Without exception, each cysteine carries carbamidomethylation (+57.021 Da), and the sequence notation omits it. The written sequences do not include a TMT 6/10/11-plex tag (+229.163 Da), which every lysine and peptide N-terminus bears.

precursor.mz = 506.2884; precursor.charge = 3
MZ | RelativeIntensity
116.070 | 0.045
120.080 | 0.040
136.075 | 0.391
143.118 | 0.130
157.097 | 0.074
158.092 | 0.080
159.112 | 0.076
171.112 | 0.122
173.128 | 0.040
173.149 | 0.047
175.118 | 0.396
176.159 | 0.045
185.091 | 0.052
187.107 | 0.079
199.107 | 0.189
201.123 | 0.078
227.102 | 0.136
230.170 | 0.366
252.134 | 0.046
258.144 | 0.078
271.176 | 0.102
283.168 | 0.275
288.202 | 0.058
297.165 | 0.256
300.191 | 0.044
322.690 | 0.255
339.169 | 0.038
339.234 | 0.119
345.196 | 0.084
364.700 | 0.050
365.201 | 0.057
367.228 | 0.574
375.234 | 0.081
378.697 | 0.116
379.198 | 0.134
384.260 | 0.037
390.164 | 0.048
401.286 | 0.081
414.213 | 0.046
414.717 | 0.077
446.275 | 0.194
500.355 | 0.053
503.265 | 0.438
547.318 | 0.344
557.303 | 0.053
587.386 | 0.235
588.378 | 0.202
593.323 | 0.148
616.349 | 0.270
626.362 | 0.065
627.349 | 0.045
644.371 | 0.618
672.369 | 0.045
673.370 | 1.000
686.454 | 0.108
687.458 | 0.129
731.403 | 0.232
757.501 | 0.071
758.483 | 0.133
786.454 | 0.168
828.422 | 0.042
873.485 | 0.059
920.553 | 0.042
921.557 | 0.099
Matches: {"DTGLGLSPTASLR": 0.99}
Calculated monoisotopic mass: 1515.8460 Da
Error: -1.7 ppm
Cleavages seen: 11 of 12
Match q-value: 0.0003
Species: Bos taurus
Neutral mass: 1515.843 Da
Assignments:
* 175.118 = y1
* 288.202 = y2
* 375.234 = y3
* 446.275 = y4
* 547.318 = y5
* 644.371 = y6
* 322.690 = y6++
* 731.403 = y7
* 345.196 = b1
* 503.265 = b3
* 616.349 = b4
* 673.370 = b5
* 786.454 = b6
* 873.485 = b7
* 158.092 = y1-NH3
* 271.176 = y2-NH3
* 626.362 = y6-H2O
* 627.349 = y6-NH3
* 143.118 = internal GL-CO
* 157.097 = internal SP-CO
* 171.112 = internal GL
* 173.128 = internal LS-CO
* 185.091 = internal SP
* 199.107 = internal PT
* 201.123 = internal LS
* 258.144 = internal GLS
* 230.170 = cleaved tag
Further peaks fit a co-eluting peptide: HPEYAVSVLLR, 3+, precursor 504.96. Ions: y3 401.286, y4 500.355, y5 587.386, b3 593.323, y6 686.454, y8 920.553

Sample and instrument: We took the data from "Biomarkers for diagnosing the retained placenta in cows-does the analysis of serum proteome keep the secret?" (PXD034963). Sample species: Bos taurus. Recorded for this sample: material: serum; time: 12-24 h after calving; mixed groups: retained placenta and physiologic puerperium samples plus pooled internal standard. The sample was digested using trypsin. Instrument | Q Exactive.